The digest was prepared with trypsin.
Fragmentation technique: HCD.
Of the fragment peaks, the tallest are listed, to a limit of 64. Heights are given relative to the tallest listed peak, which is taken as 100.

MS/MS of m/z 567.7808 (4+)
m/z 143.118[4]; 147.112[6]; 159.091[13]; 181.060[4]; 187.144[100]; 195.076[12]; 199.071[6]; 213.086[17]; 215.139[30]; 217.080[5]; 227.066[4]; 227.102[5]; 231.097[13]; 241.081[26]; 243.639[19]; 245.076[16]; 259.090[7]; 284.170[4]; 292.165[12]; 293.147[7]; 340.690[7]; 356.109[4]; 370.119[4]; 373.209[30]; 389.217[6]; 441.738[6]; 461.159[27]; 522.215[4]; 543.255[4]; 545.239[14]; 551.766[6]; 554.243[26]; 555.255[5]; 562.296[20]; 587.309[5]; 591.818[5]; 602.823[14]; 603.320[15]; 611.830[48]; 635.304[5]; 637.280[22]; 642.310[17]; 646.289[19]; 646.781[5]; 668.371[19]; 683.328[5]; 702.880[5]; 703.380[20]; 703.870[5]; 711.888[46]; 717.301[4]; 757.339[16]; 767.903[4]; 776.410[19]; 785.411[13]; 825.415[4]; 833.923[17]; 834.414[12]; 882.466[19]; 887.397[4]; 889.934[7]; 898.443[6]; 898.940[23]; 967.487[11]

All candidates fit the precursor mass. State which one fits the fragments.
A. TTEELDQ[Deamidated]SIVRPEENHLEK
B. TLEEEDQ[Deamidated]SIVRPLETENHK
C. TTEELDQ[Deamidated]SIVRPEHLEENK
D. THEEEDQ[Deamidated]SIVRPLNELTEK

B fits best.

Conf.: very strong
Fragment ions:
187.14  a2
611.83  y10^2
711.89  y12^2
215.14  b2
241.08  EE-H2O internal
703.38  y12-NH3^2
562.30  y9^2
776.41  y13^2
668.37  y11^2
833.92  y14^2
213.09  ET-H2O internal
642.31  y16^3
757.34  y6
245.08  ED internal
603.32  y10-NH3^2
602.82  y10-H2O^2
231.10  ET internal
967.49  y8
259.09  EE internal
889.93  y15-NH3^2
898.44  y15^2
199.07  Q[Deamidated]S-H2O internal
147.11  y1
217.08  Q[Deamidated]S internal
702.88  y12-H2O^2
284.17  y2
767.90  y13-NH3^2
227.07  ED-H2O internal
825.42  y14-NH3^2